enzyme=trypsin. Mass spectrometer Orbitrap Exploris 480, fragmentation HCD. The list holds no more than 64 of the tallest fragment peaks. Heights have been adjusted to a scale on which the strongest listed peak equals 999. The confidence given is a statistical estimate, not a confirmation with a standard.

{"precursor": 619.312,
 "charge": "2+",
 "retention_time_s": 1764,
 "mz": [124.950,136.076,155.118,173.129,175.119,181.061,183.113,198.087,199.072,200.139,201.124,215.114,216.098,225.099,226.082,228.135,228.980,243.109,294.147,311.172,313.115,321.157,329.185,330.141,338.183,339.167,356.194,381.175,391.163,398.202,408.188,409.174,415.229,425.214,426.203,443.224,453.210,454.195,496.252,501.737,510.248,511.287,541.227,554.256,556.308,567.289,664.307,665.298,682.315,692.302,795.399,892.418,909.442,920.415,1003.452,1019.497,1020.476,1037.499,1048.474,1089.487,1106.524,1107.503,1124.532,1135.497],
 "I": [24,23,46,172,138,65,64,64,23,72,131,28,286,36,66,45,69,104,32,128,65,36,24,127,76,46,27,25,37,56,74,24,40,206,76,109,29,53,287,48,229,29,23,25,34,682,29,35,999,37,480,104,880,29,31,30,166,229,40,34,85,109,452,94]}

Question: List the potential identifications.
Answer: ISQNLDAASYR
Reliability: secure, 99%

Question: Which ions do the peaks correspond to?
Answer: y1 175.119, y2 338.183, y3 425.214, y4 496.252, y5 567.289, y6 682.315, y7 795.399, y7²⁺ 398.202, y8 909.442, y9 1037.499, y10 1124.532, b2 201.124, b3 329.185, b4 443.224, b5 556.308, y2-NH3 321.157, y3-NH3 408.188, y6-H2O 664.307, y8-NH3 892.418, y9-H2O 1019.497, y9-NH3 1020.476, y9-H2O²⁺ 510.248, y10-H2O 1106.524, y10-NH3 1107.503, y10-NH3²⁺ 554.256, b2-H2O 183.113, b3-H2O 311.172, a2 173.129, a4 415.229, SQ-H2O internal 198.087, NL-CO internal 200.139, QN-CO internal 215.114, SQ internal 216.098, NL internal 228.135, QN internal 243.109, SQN internal 330.141, QNL internal 356.194, immonium Y 136.076

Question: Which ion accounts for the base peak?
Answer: What appears at m/z 682.315 is y6, namely the last 6 residues (DAASYR), charge 1+.

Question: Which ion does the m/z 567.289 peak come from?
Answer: m/z 567.289 is due to y5, that is, the last 5 residues (AASYR), charge 1+.

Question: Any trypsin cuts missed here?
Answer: No site was missed.

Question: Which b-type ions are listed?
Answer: b2, b3, b4 and b5.